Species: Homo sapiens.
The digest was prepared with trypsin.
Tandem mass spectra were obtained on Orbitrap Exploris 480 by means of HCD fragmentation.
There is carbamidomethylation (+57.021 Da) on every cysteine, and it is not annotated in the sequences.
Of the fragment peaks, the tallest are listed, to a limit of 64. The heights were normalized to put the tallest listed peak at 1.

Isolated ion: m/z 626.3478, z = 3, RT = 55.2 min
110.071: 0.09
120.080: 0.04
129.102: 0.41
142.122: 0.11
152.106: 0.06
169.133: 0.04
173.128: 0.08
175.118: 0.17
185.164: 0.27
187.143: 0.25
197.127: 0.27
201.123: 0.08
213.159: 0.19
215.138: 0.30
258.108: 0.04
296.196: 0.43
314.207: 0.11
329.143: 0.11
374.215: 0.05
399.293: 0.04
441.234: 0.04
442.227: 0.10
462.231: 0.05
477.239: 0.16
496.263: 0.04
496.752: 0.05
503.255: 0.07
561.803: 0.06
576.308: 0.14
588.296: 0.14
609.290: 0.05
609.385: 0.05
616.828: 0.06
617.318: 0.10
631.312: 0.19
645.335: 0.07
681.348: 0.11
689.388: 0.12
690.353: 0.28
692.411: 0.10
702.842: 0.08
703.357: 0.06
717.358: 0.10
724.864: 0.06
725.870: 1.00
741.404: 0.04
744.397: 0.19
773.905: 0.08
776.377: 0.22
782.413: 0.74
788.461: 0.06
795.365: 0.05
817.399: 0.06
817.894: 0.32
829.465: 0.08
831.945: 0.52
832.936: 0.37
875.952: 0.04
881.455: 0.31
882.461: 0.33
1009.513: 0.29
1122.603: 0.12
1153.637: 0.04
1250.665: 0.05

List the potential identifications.
1. LTVIAEQIQHLQEQAR: very likely

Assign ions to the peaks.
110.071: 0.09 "immonium H"
120.080: 0.04 "none"
129.102: 0.41 "none"
142.122: 0.11 "none"
152.106: 0.06 "none"
169.133: 0.04 "none"
173.128: 0.08 "int TV-28"
175.118: 0.17 "y1"
185.164: 0.27 "int VI-28"
187.143: 0.25 "a2"
197.127: 0.27 "b2-18"
201.123: 0.08 "int TV"
213.159: 0.19 "int VI"
215.138: 0.30 "b2"
258.108: 0.04 "int EQ"
296.196: 0.43 "b3-18"
314.207: 0.11 "b3"
329.143: 0.11 "int AEQ"
374.215: 0.05 "y3"
399.293: 0.04 "none"
441.234: 0.04 "y7^2"
442.227: 0.10 "int IAEQ"
462.231: 0.05 "none"
477.239: 0.16 "none"
496.263: 0.04 "none"
496.752: 0.05 "y8-17^2"
503.255: 0.07 "y4"
561.803: 0.06 "y9^2"
576.308: 0.14 "none"
588.296: 0.14 "none"
609.290: 0.05 "none"
609.385: 0.05 "none"
616.828: 0.06 "y10-18^2"
617.318: 0.10 "y10-17^2"
631.312: 0.19 "y5"
645.335: 0.07 "none"
681.348: 0.11 "y11-18^2"
689.388: 0.12 "none"
690.353: 0.28 "y11^2"
692.411: 0.10 "none"
702.842: 0.08 "none"
703.357: 0.06 "none"
717.358: 0.10 "y12-17^2"
724.864: 0.06 "none"
725.870: 1.00 "y12^2"
741.404: 0.04 "none"
744.397: 0.19 "y6"
773.905: 0.08 "y13-17^2"
776.377: 0.22 "none"
782.413: 0.74 "y13^2"
788.461: 0.06 "none"
795.365: 0.05 "none"
817.399: 0.06 "none"
817.894: 0.32 "none"
829.465: 0.08 "none"
831.945: 0.52 "y14^2"
832.936: 0.37 "none"
875.952: 0.04 "none"
881.455: 0.31 "y7"
882.461: 0.33 "y7 13C"
1009.513: 0.29 "y8"
1122.603: 0.12 "y9"
1153.637: 0.04 "none"
1250.665: 0.05 "y10"

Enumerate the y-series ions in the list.
y1, y3, y4, y5, y6, y7, y8, y9, y10, y11, y12, y13 and y14.

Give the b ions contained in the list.
b2 and b3.

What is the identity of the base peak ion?
m/z 725.870 is assigned as y12^2, that is, the last 12 residues (AEQIQHLQEQAR), charge 2+.

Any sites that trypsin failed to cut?
No.